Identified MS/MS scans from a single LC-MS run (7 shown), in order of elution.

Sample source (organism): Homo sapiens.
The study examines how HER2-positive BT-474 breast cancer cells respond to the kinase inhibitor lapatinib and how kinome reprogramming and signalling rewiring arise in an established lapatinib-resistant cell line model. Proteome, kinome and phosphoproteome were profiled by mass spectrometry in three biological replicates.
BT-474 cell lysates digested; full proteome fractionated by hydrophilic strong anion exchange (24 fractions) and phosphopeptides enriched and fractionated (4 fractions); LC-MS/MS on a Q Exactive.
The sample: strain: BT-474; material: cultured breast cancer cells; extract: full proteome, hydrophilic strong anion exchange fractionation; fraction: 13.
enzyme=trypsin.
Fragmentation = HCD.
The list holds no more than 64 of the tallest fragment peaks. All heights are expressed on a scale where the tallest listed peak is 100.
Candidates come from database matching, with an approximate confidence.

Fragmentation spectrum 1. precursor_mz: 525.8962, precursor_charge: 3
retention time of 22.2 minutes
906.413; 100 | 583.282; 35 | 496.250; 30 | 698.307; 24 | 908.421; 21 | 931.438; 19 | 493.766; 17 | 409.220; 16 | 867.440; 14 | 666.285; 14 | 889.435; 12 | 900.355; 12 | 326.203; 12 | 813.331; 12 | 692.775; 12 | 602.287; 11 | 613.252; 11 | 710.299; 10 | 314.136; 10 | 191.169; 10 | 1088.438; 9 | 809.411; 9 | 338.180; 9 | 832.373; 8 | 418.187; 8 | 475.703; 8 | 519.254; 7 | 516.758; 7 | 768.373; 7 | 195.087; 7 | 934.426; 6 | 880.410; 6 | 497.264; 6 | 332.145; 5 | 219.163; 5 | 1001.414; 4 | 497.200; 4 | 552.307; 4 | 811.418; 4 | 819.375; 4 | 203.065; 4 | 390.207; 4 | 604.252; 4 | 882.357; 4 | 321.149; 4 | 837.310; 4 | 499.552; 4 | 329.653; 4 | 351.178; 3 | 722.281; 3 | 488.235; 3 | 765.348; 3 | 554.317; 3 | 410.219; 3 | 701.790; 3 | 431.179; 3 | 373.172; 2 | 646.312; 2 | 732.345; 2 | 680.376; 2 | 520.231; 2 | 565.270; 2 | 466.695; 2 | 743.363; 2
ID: (+43.01)-IGHHSTSDDSSAYR 99%
Matched peaks:
- y2 +YR, 338.180
- y3 +A, 409.220
- y4 +S, 496.250
- y5 +S, 583.282
- y6 +D, 698.307
- y7 +D, 813.331
- y8 +S, 900.355
- y9 +T, 1001.414
- y10 +S, 1088.438
- y11²⁺ +H, 613.252
- y13²⁺ +GH, 710.299
- b3 +(+43.01)-IGH, 351.178
- b4 +H, 488.235
- b9²⁺, 497.200
- y2-NH3, 321.149
- y5-H2O, 565.270
- y8-H2O, 882.357
- y11-H2O²⁺, 604.252
- y13-NH3²⁺, 701.790
- b6-H2O²⁺, 329.653
- b7-H2O²⁺, 373.172
- precursor-NH3³⁺, 520.231
- internal GHH, 332.145

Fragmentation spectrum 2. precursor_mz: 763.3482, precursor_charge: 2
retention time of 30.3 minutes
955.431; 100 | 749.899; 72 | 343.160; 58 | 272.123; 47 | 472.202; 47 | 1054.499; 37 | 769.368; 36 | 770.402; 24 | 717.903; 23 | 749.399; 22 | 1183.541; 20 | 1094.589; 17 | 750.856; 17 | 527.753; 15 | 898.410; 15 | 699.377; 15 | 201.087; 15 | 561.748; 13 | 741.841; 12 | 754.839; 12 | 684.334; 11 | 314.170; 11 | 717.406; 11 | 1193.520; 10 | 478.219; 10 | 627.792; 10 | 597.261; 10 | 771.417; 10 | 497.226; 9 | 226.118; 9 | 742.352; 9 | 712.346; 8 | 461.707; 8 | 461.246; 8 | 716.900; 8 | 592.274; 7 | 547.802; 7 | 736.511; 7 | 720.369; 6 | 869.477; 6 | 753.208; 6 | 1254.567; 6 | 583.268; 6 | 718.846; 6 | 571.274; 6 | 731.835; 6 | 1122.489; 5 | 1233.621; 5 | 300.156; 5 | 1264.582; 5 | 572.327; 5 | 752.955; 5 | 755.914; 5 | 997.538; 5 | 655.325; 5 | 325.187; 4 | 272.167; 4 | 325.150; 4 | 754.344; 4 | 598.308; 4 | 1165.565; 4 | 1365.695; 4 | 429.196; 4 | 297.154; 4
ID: (+43.01)-DLAEVGEGGGHSQAR 99%
Matched peaks:
- y4, 461.246
- y5 +H, 598.308
- y6 +G, 655.325
- y7 +G, 712.346
- y8 +G, 769.368
- y9 +E, 898.410
- y10 +G, 955.431
- y10²⁺, 478.219
- y11 +V, 1054.499
- y11²⁺, 527.753
- y12 +E, 1183.541
- y12²⁺, 592.274
- y13 +A, 1254.567
- y13²⁺, 627.792
- y14²⁺ +L, 684.334
- b2 +(+43.01)-DL, 272.123
- b3 +A, 343.160
- b4 +E, 472.202
- b5 +V, 571.274
- y12-H2O²⁺, 583.268
- b3-H2O, 325.150
- precursor-H2O²⁺, 754.344
- precursor-NH3²⁺, 754.839
- internal AE, 201.087
- internal AEV, 300.156
- internal LAE, 314.170

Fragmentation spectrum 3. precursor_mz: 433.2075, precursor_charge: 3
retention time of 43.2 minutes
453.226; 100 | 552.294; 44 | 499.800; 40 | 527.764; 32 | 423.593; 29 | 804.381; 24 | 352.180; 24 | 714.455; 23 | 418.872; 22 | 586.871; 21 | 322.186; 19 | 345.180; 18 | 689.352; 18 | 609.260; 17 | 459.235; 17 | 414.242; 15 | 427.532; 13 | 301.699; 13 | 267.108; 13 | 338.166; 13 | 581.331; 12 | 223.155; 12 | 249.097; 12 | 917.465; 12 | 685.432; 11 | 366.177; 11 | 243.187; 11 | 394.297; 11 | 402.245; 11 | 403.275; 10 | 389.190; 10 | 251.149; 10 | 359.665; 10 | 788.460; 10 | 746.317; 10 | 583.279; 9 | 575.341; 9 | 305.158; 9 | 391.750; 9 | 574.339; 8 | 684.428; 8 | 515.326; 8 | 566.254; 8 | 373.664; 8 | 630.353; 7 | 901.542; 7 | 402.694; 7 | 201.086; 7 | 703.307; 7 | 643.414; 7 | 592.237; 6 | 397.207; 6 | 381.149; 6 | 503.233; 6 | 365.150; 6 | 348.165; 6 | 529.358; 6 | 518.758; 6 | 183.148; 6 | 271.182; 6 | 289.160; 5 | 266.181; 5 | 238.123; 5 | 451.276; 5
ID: (+43.01)-AEHLDHVMFR 99%
Matched peaks:
- y2 +FR, 322.186
- y3 +M, 453.226
- y4 +V, 552.294
- y5 +H, 689.352
- y5²⁺, 345.180
- y6 +D, 804.381
- y6²⁺, 402.694
- y7 +L, 917.465
- y7²⁺, 459.235
- y8²⁺ +H, 527.764
- y8³⁺, 352.180
- b3 +(+43.01)-AEH, 381.149
- b5 +LD, 609.260
- b6 +H, 746.317
- b6²⁺, 373.664
- y2-NH3, 305.158
- y8-H2O²⁺, 518.758
- y9-H2O²⁺, 583.279
- precursor-NH3³⁺, 427.532
- internal HL-CO, 223.155
- internal EH-H2O, 249.097
- internal HL, 251.149
- internal EH, 267.108
- internal HLD, 366.177
- internal HLDH, 503.233

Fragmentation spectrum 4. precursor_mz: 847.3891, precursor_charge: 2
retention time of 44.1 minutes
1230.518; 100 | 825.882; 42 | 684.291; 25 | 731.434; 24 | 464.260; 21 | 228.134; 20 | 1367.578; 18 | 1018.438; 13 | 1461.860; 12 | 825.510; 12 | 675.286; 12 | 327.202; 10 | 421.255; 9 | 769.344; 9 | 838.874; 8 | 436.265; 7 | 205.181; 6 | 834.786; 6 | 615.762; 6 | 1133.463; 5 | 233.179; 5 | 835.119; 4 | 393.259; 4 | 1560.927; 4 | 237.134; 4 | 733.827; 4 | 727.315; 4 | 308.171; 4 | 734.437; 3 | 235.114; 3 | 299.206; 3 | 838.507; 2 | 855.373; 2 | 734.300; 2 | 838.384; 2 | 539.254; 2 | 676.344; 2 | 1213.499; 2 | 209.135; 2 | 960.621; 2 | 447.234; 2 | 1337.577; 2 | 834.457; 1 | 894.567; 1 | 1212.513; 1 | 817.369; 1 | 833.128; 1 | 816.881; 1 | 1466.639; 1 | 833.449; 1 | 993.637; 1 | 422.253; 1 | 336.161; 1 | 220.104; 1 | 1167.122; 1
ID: (+43.01)-IAVHPDYQGMGYGSR 99%
Matched peaks:
- y5, 539.254
- y7 +GM, 727.315
- y8 +Q, 855.373
- y9 +Y, 1018.438
- y10 +D, 1133.463
- y11 +P, 1230.518
- y11²⁺, 615.762
- y12 +H, 1367.578
- y12²⁺, 684.291
- y13 +V, 1466.639
- y13²⁺, 733.827
- y14²⁺ +A, 769.344
- b2 +(+43.01)-IA, 228.134
- b3 +V, 327.202
- b4 +H, 464.260
- b6 +PD, 676.344
- y11-H2O, 1212.513
- y11-NH3, 1213.499
- y12-H2O²⁺, 675.286
- a3, 299.206
- a4, 436.265
- precursor-H2O²⁺, 838.384
- precursor-NH3²⁺, 838.874
- internal VH, 237.134
- internal AVH, 308.171

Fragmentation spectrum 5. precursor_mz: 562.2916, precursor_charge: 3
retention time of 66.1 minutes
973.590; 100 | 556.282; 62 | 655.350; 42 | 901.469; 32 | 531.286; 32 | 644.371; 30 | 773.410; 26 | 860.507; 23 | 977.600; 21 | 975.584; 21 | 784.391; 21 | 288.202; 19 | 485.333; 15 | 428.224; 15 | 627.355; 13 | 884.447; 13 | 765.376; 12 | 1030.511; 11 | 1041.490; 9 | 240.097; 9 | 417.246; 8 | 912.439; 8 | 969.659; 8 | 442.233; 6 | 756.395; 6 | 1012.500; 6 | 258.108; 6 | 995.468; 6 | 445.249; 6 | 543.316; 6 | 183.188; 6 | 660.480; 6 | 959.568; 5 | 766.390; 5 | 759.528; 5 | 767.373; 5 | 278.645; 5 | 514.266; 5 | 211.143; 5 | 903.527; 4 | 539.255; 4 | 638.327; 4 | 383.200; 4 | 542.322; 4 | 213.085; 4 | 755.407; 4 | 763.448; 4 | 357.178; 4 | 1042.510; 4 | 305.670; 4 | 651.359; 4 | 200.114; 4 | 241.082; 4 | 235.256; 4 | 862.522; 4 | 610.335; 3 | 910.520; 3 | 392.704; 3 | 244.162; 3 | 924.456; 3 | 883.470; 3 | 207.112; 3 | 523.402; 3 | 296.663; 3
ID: (+43.01)-RLDQVEQELNELR 99%
Matched peaks:
- y2 +LR, 288.202
- y3 +E, 417.246
- y4 +N, 531.286
- y5 +L, 644.371
- y6 +E, 773.410
- y7 +Q, 901.469
- y8 +E, 1030.511
- b1 +(+43.01)-R, 200.114
- b3 +LD, 428.224
- b4 +Q, 556.282
- b4²⁺, 278.645
- b5 +V, 655.350
- b6 +E, 784.391
- b8 +QE, 1041.490
- y6-H2O, 755.407
- y7-NH3, 884.447
- y7-H2O²⁺, 442.233
- y8-H2O, 1012.500
- b4-NH3, 539.255
- b5-NH3, 638.327
- b6-NH3, 767.373
- a5, 627.355
- a6, 756.395
- internal EQ-H2O, 240.097
- internal EQ, 258.108
- internal LDQ, 357.178

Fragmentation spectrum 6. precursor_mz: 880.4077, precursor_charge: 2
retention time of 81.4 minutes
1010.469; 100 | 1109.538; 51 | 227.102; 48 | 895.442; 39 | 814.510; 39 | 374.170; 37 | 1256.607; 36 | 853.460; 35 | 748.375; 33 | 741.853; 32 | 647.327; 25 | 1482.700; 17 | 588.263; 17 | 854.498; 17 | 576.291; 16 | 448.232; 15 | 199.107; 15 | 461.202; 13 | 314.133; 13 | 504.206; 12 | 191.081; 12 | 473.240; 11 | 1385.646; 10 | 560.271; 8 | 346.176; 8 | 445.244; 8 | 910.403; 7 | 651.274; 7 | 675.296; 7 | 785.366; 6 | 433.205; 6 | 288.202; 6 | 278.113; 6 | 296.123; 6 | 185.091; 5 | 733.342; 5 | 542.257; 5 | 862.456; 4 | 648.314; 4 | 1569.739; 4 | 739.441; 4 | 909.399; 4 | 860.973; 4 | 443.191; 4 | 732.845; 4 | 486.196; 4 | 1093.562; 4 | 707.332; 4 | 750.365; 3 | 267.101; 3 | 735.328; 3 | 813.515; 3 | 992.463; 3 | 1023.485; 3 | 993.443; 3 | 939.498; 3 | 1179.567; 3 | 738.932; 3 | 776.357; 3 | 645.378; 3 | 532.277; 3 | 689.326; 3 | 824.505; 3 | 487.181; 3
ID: (+43.01)-FSPEFVDFTAQC(+57.02)LR 99%
Matched peaks:
- y2 +LR, 288.202
- y3 +C(+57.02), 448.232
- y4 +Q, 576.291
- y5 +A, 647.327
- y6 +T, 748.375
- y7 +F, 895.442
- y8 +D, 1010.469
- y9 +V, 1109.538
- y10 +F, 1256.607
- y11 +E, 1385.646
- y12 +P, 1482.700
- y12²⁺, 741.853
- y13 +S, 1569.739
- y13²⁺, 785.366
- b1 +(+43.01)-F, 191.081
- b2 +S, 278.113
- b4 +PE, 504.206
- b5 +F, 651.274
- y8-H2O, 992.463
- y8-NH3, 993.443
- y12-H2O²⁺, 732.845
- y12-NH3²⁺, 733.342
- y13-H2O²⁺, 776.357
- b4-H2O, 486.196
- internal SP, 185.091
- internal PE-CO, 199.107
- internal PE, 227.102
- internal SPE-H2O, 296.123
- internal SPE, 314.133
- internal PEF, 374.170
- internal SPEF, 461.202
- internal PEFV, 473.240
- internal PEFVD, 588.263
- internal PEFVDF, 735.328

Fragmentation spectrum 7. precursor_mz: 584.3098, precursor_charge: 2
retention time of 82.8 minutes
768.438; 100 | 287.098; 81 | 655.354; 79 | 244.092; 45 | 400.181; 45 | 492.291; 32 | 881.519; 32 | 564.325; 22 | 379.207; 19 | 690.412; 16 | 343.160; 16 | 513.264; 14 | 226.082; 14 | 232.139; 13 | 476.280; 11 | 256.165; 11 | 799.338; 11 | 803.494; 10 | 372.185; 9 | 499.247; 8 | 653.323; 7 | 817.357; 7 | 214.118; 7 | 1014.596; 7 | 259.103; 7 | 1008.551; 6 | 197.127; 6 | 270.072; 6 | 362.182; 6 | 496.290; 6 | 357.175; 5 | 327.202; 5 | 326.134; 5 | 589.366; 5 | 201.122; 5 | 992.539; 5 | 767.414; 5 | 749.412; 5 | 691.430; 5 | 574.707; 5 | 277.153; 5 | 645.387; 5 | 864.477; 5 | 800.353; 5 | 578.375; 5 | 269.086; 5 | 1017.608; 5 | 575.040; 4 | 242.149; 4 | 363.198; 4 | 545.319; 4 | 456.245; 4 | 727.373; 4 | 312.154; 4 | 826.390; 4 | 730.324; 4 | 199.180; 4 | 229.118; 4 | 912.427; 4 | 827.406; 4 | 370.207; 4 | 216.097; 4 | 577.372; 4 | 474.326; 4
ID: (+43.01)-DQILYLFGR 99%
Matched peaks:
- y2 +GR, 232.139
- y3 +F, 379.207
- y4 +L, 492.291
- y5 +Y, 655.354
- y6 +L, 768.438
- y7 +I, 881.519
- b2 +(+43.01)-DQ, 287.098
- b3 +I, 400.181
- b4 +L, 513.264
- y3-NH3, 362.182
- b2-H2O, 269.086
- b2-NH3, 270.072
- a2, 259.103
- a3, 372.185
- internal QI, 242.149
- internal LY, 277.153